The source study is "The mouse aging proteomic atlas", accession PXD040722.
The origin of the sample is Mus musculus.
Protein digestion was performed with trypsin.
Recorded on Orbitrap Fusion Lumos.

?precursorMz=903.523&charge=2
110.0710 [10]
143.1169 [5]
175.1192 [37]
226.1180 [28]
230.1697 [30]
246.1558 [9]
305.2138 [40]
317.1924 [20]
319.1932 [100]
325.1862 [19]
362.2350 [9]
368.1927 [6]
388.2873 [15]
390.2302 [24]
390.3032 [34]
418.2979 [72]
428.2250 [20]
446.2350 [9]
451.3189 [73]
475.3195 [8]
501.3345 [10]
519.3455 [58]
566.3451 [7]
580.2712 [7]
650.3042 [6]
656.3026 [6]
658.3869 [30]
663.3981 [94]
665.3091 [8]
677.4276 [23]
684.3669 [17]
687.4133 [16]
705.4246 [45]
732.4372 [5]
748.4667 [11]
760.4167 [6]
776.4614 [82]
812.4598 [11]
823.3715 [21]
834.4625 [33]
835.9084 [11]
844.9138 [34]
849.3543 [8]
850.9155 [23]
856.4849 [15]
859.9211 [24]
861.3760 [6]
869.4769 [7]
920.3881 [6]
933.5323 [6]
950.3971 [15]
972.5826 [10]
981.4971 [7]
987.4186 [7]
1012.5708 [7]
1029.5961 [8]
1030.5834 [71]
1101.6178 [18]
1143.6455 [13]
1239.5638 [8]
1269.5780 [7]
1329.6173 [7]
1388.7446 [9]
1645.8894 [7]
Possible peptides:
1. [TMTpro]-ITWAPVGNPDK[TMTpro] | 0.99
Modifications: a TMTpro tag on the N-terminus and a TMTpro tag on K11; Chemical formula: C71[13C]14H134N16[15N]4O22; Theoretical neutral mass: 1805.0333 Da; Bonds covered: 10 of 10; Protein match: Collagen alpha-1(XII) chain (Col12a1, Q60847); Residues: 1687-1697; Species: Mus musculus; Order not shown by the fragments: none
Peak identities: 663.3981 = y3, 776.4614 = b4, 451.3189 = y1, 418.2979 = b1, 1030.5834 = y7, 519.3455 = b2, 705.4246 = b3, 305.2138 = whole tag, 390.3032 = a1, 834.4625 = y5, 677.4276 = a3, 325.1862 = internal-APVG, 1101.6178 = y8, 687.4133 = b3-H2O, 1143.6455 = b8, 748.4667 = a4, 972.5826 = b6, 501.3345 = b2-H2O, 1388.7446 = y10, 1029.5961 = b7, 580.2712 = internal-PVGNPD, 566.3451 = y2, 1012.5708 = y7-H2O, 368.1927 = internal-PVGN, 760.4167 = y4-NH3, 933.5323 = y6